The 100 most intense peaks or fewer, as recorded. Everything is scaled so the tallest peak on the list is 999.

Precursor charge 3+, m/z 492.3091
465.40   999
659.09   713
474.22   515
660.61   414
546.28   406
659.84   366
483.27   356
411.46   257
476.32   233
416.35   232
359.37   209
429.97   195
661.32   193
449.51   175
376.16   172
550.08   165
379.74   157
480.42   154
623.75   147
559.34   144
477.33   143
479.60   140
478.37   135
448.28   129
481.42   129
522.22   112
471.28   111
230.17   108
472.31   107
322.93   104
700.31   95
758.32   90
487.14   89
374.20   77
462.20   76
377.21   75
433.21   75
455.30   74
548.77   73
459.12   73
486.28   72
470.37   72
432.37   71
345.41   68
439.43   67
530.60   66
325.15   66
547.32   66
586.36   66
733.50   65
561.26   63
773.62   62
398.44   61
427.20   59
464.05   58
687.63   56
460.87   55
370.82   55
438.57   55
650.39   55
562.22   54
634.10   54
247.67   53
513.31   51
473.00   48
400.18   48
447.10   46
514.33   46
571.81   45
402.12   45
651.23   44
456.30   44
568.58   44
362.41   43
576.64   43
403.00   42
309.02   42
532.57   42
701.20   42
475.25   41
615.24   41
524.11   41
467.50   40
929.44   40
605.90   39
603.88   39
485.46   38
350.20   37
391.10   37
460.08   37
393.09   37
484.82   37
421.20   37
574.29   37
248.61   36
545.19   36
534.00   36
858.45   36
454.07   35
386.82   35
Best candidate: [TMT6plex]-FAIRPDK[Acetyl]K[TMT6plex] [confident, 98%]
Calculated monoisotopic mass: 1473.9073 Da
Precursor mass error: -1.3 ppm
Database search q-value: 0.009
From protein: NADH-cytochrome b5 reductase 3 (CYB5R3, P00387)
Position in protein: 157-164
Species: Homo sapiens
Interpreted peaks: 359.37 b4++; 376.16 y1; 379.74 y4++; 448.28 b2; 465.40 b6++; 546.28 y2; 547.32 y2 iso1; 550.08 y7++ or b7++; 561.26 b3; 661.32 y3; 758.32 y4; 929.44 b6

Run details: The sample was prepared from Homo sapiens. The sample: material: cells; health: high grade serous ovarian cancer; extract: acetyl-lysine peptide enrichment (acetylome); multiplexed conditions: cell line pairs (platinum-sensitive and resistant), carboplatin 8 h, 24 h or vehicle, plus bridge channel. Proteins were subjected to digestion with trypsin. Instrument and fragmentation method: Orbitrap Fusion, CID. Expect fragment mass errors of up to 0.5 m/z.